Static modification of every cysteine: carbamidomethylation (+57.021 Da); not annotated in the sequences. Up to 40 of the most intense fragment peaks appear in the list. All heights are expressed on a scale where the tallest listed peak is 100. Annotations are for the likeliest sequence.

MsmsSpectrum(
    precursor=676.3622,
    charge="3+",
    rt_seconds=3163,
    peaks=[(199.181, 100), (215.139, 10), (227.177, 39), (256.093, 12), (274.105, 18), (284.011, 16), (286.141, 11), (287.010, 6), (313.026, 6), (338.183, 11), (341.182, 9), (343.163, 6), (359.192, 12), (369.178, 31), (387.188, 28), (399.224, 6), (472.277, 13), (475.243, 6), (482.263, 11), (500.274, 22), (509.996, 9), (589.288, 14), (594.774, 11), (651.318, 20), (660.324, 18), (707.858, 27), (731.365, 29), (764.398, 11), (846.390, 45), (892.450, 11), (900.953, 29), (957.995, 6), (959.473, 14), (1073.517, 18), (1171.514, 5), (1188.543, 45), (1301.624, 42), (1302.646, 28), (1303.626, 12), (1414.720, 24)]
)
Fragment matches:
338.183	y2 +YR
475.243	y3 +H
589.288	y4 +N
660.324	y5 +A
731.365	y6 +A
846.390	y7 +D
959.473	y8 +L
1073.517	y9 +N
1188.543	y10 +D
594.774	y10 2+
1301.624	y11 +L
651.318	y11 2+
1414.720	y12 +I
707.858	y12 2+
764.398	y13 2+ +I
900.953	y16 2+ +GDT
227.177	b2 +LL
399.224	b4 +GD
500.274	b5 +T
1171.514	y10-NH3
482.263	b5-H2O
199.181	a2
472.277	a5
215.139	int(TI)
256.093	int(GDT-H2O)
274.105	int(GDT)
286.141	int(LGD)
343.163	int(LDN)
387.188	int(LGDT)
Candidate sequences:
  LLGDTIILDNLDAANHYR (0.99)
Modifications: none
Molecular formula: C89H143N25O29
Precursor mass error: +8.1 ppm
Neutral mass: 2026.065 Da
Order taken from the database: G3-D4, Y17-R18

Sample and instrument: The sample under study is from Homo sapiens. The fragmentation method was HCD.